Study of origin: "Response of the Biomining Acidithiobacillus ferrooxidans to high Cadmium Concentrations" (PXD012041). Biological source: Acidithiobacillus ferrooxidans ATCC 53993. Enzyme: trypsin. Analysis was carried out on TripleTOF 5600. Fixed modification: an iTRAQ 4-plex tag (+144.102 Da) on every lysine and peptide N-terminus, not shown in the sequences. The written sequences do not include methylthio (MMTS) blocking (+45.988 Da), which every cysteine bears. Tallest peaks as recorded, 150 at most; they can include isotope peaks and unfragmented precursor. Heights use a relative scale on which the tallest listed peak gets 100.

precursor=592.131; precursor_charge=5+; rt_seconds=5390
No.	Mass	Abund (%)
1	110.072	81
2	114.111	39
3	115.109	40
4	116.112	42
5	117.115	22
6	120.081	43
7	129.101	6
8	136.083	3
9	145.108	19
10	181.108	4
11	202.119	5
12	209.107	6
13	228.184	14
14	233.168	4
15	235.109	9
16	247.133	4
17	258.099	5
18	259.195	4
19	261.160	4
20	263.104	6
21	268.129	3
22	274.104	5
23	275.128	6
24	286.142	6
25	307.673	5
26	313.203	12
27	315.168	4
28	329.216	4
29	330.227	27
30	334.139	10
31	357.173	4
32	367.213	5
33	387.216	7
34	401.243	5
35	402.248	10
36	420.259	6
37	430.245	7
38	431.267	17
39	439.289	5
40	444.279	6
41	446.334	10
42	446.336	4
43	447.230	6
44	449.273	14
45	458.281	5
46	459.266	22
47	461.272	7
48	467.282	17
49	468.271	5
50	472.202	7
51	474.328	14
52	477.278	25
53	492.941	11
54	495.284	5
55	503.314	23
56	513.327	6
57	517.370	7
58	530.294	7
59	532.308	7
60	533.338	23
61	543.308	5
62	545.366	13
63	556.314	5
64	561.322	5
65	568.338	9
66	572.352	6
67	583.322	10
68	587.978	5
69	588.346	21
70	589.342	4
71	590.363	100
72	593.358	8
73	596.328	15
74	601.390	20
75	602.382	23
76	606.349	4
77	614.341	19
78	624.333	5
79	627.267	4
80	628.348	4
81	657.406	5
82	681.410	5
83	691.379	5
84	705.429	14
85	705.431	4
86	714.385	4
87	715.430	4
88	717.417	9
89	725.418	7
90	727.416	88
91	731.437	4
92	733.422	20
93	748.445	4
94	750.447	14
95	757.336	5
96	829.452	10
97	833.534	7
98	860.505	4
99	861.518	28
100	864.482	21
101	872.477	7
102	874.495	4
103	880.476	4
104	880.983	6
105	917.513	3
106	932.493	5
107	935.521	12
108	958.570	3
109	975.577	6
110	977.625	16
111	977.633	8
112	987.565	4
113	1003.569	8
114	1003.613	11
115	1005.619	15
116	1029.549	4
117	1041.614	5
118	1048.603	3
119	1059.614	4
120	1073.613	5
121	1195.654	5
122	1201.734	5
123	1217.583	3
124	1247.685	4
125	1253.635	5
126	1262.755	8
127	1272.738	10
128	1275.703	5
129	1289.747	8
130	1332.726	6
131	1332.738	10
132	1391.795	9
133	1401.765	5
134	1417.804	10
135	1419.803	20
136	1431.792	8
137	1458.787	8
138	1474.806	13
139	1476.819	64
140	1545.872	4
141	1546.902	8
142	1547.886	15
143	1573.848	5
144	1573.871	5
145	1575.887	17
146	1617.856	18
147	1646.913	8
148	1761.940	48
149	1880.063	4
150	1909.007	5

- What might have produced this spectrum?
  GKAGMKPTSEGVADFLAHHGKEL
Probability correct: 99%

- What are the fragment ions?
  110.072 [Imm-H] | 114.111 [reporter] | 115.109 [reporter] | 116.112 [reporter] | 117.115 [reporter] | 120.081 [Imm-F] | 145.108 [intact tag] | 235.109 [DF-CO internal] | 261.160 [FL internal] | 263.104 [DF internal] | 274.104 [SEG internal] | 330.227 [GK internal] | 334.139 [ADF internal] | 357.173 [EGVA internal] | 367.213 [b5++] | 402.248 [KE internal] | 446.334 [a2] | 459.266 [y7-H2O++] | 467.282 [HGK internal] | 468.271 [y7++] | 472.202 [PTSEG internal] | 474.328 [b2] | 492.941 [b11+++] | 503.314 [b6++] | 517.370 [a3] | 533.338 [y3] | 545.366 [b3] | 572.352 [y4-H2O] | 587.978 [b14+++] | 589.342 [y9-H2O++] | 590.363 [y4] | 596.328 [HGKE internal] | 602.382 [b4] | 691.379 [y11++] | 705.429 [a5] | 727.416 [y5] | 733.422 [b5] | 864.482 [y6] | 872.477 [b14-H2O++] | 917.513 [y7-H2O] | 935.521 [y7] | 977.625 [a6] | 1005.619 [b6] | 1048.603 [y8] | 1195.654 [y9] | 1272.738 [b9-H2O] | 1391.795 [a10] | 1401.765 [b10-H2O] | 1419.803 [b10] | 1458.787 [b11-H2O] | 1476.819 [b11] | 1547.886 [a12] | 1575.887 [b12] | 1646.913 [b13] | 1761.940 [b14] | 1909.007 [b15]